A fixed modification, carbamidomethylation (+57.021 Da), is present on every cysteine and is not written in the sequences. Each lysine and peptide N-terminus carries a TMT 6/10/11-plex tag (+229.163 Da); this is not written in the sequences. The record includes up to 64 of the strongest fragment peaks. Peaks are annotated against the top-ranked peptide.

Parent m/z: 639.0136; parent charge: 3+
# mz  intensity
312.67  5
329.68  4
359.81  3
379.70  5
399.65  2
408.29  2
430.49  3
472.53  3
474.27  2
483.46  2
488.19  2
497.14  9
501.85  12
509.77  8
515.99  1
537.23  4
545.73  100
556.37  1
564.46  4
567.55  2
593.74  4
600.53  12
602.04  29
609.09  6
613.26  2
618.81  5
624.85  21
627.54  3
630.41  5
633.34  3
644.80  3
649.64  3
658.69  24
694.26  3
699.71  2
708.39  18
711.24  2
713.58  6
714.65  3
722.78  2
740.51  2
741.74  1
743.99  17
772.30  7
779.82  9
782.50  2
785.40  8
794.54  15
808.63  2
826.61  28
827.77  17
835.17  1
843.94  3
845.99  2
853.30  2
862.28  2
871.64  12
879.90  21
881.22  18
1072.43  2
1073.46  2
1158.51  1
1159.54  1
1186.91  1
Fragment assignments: 430.49: y4, 600.53: y6 +VA, 713.58: y7 +L, 826.61: y8 +L, 722.78: y13^2, 472.53: b2 +EI, 545.73: b7^2, 602.04: b8^2 +L, 658.69: b9^2 +L, 483.46: y5-H2O, 808.63: y8-H2O, 785.40: b12-H2O^2 or b12-NH3^2, 633.34: precursor-H2O^3, 714.65: y7+i, 827.77: y8+i
Potential peptides:
- EIERGCDLLVATPGR: 0.99
Mods: only the fixed ones; Chemical formula: C78[13C]4H140N23[15N]O26S; Theoretical neutral mass: 1914.0196 Da; Mass error: -0.3 ppm; Explained intensity: 48%; Backbone bonds with an ion: 5 of 14; From protein: ATP-dependent RNA helicase DED1 (DED1, P06634); Position in protein: 271-285; Organism: Saccharomyces cerevisiae; Neutral mass: 1914.019 Da; Order taken from the database: E1-I2, E3-D7, V10-A11, T12-R15

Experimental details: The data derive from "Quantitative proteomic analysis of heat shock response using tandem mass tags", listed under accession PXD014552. The sample under study is from Saccharomyces cerevisiae. Reduction (TCEP), alkylation (iodoacetamide), chloroform-methanol cleanup, trypsin digestion, Sep-Pak desalting, TMT 2-plex labelling, basic-pH C18 fractionation into super-fractions, nano-LC C18 on Orbitrap Fusion/Lumos with CID MS2 ion trap and SPS-HCD MS3 (multinotch). The sample: run type: fraction series; method: TMT 2-plex, multinotch SPS-MS3, Orbitrap Fusion; fraction: super-fraction 9. Low-resolution MS/MS; allow 0.5 m/z on fragment masses.